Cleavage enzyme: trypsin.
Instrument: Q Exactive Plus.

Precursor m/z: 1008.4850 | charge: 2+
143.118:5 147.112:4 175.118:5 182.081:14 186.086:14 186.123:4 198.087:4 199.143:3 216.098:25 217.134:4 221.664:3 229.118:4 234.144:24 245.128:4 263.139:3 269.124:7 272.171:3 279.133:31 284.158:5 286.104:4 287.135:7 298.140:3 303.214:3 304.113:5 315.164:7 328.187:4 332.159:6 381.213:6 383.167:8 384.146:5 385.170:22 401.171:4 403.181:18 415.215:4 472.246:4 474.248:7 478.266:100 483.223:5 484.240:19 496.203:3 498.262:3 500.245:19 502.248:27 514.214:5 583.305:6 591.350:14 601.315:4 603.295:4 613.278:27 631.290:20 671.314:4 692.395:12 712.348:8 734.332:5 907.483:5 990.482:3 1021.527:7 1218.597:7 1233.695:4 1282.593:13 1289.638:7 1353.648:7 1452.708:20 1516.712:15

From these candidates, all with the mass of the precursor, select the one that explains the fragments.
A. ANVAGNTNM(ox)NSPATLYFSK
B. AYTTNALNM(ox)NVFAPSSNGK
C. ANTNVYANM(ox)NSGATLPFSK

The answer is ANTNVYANM(ox)NSGATLPFSK, option C. Series b and y, matched ions: 4 for A, 1 for B and 15 for C.

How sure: 90%
Annotation: y1 at 147.112, y2 at 234.144, y3 at 381.213, y4 at 478.266, y5 at 591.350, y6 at 692.395, y9 at 907.483, y10 at 1021.527, y12 at 1282.593, y13 at 1353.648, y14 at 1516.712, b2 at 186.086, b3 at 287.135, b4 at 401.171, b5 at 500.245, y13-CH4SO at 1289.638, y14-CH4SO at 1452.708, b3-H2O at 269.124, b4-H2O at 383.167, b4-NH3 at 384.146, b5-NH3 at 483.223, internal NT-H2O at 198.087, internal NT at 216.098, internal PF-CO at 217.134, internal PF at 245.128, internal VY at 263.139, internal TNV at 315.164, internal PFS at 332.159